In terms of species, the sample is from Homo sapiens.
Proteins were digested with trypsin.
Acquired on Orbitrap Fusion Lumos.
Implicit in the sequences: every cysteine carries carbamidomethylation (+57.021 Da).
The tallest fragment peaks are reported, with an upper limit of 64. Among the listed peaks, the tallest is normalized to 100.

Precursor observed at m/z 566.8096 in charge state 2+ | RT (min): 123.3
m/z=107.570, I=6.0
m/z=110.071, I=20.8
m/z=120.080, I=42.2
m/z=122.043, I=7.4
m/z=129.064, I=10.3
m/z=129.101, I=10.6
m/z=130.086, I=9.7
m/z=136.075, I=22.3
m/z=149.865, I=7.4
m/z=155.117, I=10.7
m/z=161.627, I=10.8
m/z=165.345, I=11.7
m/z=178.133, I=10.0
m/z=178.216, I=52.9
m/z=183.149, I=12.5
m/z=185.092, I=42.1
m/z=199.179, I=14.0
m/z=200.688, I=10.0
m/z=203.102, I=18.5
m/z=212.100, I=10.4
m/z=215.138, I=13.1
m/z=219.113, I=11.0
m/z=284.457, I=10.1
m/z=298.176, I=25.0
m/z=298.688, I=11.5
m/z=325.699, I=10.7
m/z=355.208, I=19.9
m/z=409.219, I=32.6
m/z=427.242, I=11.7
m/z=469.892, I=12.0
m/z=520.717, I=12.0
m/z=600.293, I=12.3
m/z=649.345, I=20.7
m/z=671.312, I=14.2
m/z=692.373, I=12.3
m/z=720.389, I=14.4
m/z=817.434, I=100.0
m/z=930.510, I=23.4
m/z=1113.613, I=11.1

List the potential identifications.
TTLPAFFHAK - firm, 99%

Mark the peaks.
immonium H = 110.071 | immonium F = 120.080 | y1-H2O = 129.101 | y1-NH3 = 130.086 | b2-H2O = 185.092 | b2 = 203.102 | internal-TL = 215.138 | internal-AF = 219.113 | b3-H2O = 298.176 | y3 = 355.208 | y7++ = 409.219 | internal-PAFFH = 600.293 | y5 = 649.345 | y6 = 720.389 | y7 = 817.434 | y8 = 930.510

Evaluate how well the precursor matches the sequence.
The calculated m/z comes out at 566.8111, for an error of -2.7 ppm.

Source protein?
Thioredoxin-related transmembrane protein 4 (TMX4, Q9H1E5), residues 106 to 115.